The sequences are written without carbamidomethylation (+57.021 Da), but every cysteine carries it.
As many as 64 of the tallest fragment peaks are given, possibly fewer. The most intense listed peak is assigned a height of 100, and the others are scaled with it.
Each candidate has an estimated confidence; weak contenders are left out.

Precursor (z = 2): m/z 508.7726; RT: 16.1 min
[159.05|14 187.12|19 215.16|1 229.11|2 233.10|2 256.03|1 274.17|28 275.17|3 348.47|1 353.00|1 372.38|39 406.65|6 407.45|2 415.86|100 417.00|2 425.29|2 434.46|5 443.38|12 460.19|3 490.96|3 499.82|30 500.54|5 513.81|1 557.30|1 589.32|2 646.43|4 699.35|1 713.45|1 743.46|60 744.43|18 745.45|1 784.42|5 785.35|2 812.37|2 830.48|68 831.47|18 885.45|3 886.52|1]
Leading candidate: SVSPGERATL
Probability correct: 99%
PTMs: none
Molecular formula: C42H73N13O16
Calculated monoisotopic mass: 1015.5298 Da
Intensity explained: 91%
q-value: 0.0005
Precursor neutral mass: 1015.531 Da
Order not fixed by the main ion series: S1-V2, R7-A8
Explained peaks: y8^2 at 415.86, y8 at 830.48, y7 at 743.46, y7^2 at 372.38, prec-H2O^2 at 499.82, b3 at 274.17, b2 at 187.12, y7+i at 744.43, y8+i at 831.47, a2 at 159.05, b9^2 or y4-NH3 at 443.38, b8 at 784.42, y6 at 646.43, b9 at 885.45, y4 at 460.19, b8+i at 785.35, y5 at 589.32, y2 at 233.10, b6 at 557.30, b9+i at 886.52

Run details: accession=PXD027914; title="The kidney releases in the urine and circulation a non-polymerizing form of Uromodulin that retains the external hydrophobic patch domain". Species: Homo sapiens. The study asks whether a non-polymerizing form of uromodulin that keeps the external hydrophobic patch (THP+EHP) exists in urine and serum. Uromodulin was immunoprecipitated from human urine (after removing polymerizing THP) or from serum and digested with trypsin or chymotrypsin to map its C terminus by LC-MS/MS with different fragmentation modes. The sample: method: Orbitrap Fusion Lumos, chymotrypsin digest, CID. Digestion protease: chymotrypsin. Fragmentation = CID. Fragment masses are of low resolution, good to about 0.5 m/z.